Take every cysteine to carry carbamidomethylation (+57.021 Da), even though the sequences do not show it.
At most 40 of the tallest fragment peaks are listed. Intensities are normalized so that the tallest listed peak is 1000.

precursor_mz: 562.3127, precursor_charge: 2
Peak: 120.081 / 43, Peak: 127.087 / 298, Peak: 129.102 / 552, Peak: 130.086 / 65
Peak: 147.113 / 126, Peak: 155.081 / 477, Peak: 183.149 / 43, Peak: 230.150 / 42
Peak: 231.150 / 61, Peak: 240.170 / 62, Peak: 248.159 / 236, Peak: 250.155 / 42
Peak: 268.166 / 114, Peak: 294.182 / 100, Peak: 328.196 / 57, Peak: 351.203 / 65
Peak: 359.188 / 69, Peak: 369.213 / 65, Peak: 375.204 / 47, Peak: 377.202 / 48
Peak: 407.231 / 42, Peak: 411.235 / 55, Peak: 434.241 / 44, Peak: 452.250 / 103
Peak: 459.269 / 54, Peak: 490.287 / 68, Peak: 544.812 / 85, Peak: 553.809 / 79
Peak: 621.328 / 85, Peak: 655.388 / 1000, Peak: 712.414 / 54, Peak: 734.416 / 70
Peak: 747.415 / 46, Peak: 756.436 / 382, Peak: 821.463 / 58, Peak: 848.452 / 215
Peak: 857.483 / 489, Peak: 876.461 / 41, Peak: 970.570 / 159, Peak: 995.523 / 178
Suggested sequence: KFNLMLETK
Confidence: very high
Mods: none
Precursor mass error: +0.1 ppm
Species: Escherichia coli
Measured neutral mass: 1122.611 Da
Order taken from the database: none
Ion assignments:
147.113 → y1
248.159 → y2
377.202 → y3
490.287 → y4
621.328 → y5
734.416 → y6
848.452 → y7
995.523 → y8
747.415 → b6
876.461 → b7
129.102 → y1-H2O
130.086 → y1-NH3
230.150 → y2-H2O
359.188 → y3-H2O
375.204 → FNL internal
120.081 → imm. F
Likely co-fragmented peptide: GPLTTPVGGGIR, charge 2, m/z 562.83; its peaks: b2 155.081, b3 268.166, b4 369.213, y5 459.269, y7 655.388, y8 756.436, y9 857.483, y10 970.570

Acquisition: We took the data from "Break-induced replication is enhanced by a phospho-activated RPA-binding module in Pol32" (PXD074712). Species listed for the study: Escherichia coli and Saccharomyces cerevisiae. The enzyme used for digestion was trypsin. Setup: Orbitrap Exploris 480, HCD.